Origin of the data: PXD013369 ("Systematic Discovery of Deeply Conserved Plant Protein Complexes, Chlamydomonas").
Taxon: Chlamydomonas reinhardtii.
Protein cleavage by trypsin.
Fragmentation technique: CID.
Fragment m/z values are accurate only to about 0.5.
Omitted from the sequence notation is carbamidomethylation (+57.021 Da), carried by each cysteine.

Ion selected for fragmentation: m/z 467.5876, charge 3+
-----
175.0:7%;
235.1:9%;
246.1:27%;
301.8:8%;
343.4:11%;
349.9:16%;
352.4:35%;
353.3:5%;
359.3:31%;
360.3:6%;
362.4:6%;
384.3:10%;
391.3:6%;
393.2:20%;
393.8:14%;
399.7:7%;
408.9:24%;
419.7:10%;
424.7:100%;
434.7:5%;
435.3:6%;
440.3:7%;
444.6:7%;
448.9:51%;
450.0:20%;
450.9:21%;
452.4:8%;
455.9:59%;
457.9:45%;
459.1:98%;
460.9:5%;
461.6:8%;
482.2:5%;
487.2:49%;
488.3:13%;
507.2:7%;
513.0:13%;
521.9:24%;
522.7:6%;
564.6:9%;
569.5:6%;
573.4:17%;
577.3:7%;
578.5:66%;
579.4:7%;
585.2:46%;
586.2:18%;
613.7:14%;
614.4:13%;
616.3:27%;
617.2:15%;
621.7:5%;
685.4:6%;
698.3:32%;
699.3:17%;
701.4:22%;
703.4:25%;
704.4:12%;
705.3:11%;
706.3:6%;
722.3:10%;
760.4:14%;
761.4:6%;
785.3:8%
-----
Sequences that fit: {"REVAELSEQLAR": "99%"}
Elemental formula: C58H101N19O21 | Theoretical neutral mass: 1399.7419 Da | Explained intensity: 51% | Bond coverage: 7 of 11 | Protein's organism: Chlamydomonas reinhardtii | Residues whose order the peaks leave open: R1-E5
Assigned peaks:
- y1, 175.0
- y2, 246.1
- y3, 359.3
- y4, 487.2
- y5, 616.3
- y6, 703.4
- y6++, 352.4
- y7++, 408.9
- b5, 585.2
- b6, 698.3
- b6++, 349.9
- b7, 785.3
- b7++, 393.2
- b8++, 457.9
- b9++, 521.9
- b10++, 578.5
- y7-H2O++, 399.7
- b7-H2O++, 384.3
- b8-H2O++, 448.9
- b11++ or y11-H2O++, 613.7
- y3 isotope, 360.3
- y4 isotope, 488.3
- b5 isotope, 586.2
- b6 isotope, 699.3
- y6 isotope, 704.4